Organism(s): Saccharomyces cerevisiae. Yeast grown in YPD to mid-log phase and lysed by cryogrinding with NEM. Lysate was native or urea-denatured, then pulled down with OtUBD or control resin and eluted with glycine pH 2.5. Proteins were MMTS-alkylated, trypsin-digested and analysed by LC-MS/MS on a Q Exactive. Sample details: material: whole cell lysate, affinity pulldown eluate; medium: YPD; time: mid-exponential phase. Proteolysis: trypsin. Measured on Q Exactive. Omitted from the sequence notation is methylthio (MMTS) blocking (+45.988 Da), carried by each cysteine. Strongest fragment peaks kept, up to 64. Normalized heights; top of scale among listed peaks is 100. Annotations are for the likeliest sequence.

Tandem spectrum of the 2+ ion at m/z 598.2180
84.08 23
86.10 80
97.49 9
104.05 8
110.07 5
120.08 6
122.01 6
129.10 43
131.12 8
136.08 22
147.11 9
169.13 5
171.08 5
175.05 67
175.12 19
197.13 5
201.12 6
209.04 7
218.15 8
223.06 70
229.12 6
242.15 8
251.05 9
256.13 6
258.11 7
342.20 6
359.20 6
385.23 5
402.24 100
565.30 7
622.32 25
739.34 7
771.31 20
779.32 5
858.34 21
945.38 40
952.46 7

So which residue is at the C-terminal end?
Lysine (K)

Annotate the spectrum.
147.11 y1+
218.15 y2+
402.24 y4+
565.30 y5+
622.32 y6+
771.31 y7+
858.34 y8+
945.38 y9+
251.05 b2+
129.10 y1-H2O+
201.12 y2-NH3+
223.06 a2+
256.13 PSA internal
84.08 immonium K-NH3
136.08 immonium Y

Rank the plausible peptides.
TCSSCGYPSAK
Chance of being right: 99%

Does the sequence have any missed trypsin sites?
No, none.